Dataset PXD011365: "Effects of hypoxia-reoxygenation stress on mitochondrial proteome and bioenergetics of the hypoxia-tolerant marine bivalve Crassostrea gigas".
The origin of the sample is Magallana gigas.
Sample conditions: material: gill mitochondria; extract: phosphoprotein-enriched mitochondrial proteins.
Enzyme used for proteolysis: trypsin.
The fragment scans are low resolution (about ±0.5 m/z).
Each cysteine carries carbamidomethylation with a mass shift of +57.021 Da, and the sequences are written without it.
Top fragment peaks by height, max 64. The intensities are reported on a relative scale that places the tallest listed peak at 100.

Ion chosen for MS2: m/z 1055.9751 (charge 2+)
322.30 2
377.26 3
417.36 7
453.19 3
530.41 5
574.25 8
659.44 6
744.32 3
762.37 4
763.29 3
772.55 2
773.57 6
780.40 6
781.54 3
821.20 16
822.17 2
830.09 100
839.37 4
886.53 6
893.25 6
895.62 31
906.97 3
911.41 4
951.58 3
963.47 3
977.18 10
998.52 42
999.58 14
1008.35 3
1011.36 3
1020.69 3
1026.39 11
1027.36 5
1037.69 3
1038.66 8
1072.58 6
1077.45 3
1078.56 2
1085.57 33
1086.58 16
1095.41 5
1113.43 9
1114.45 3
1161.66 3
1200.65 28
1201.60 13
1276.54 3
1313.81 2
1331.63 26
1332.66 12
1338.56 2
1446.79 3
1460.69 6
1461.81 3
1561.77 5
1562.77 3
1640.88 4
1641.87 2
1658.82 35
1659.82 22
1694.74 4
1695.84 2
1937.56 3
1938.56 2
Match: ASYMPTEMDSPQNEILER
Estimated probability: 99%
Modifications: none; Calculated monoisotopic mass: 2109.9347 Da; Mass error: +0.4 ppm; Intensity explained: 87%; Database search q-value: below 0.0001; Measured neutral mass: 2109.936 Da; Residues whose order the peaks leave open: P11-Q12, L16-R18
Fragment assignments: 417.36: y3 +LER, 530.41: y4 +I, 659.44: y5 +E, 773.57: y6 +N, 998.52: y8 +PQ, 1085.57: y9 +S, 1200.65: y10 +D, 1331.63: y11 +M, 1460.69: y12 +E, 1561.77: y13 +T, 1658.82: y14 +P, 830.09: y14^2+, 895.62: y15^2+ +M, 977.18: y16^2+ +Y, 1020.69: y17^2+ +S, 322.30: b3 +ASY, 453.19: b4 +M, 780.40: b7 +PTE, 911.41: b8 +M, 1026.39: b9 +D, 1113.43: b10 +S, 1338.56: b12 +PQ, 1694.74: b15 +NEI, 1640.88: y14-H2O, 821.20: y14-H2O^2+, 886.53: y15-H2O^2+, 762.37: b7-H2O, 893.25: b8-H2O, 1008.35: b9-H2O, 1095.41: b10-H2O, 999.58: y8 iso1, 1027.36: b9 iso1, 1086.58: y9 iso1, 1114.45: b10 iso1, 1201.60: y10 iso1, 1332.66: y11 iso1, 1461.81: y12 iso1, 1562.77: y13 iso1, 1659.82: y14 iso1, 1695.84: b15 iso1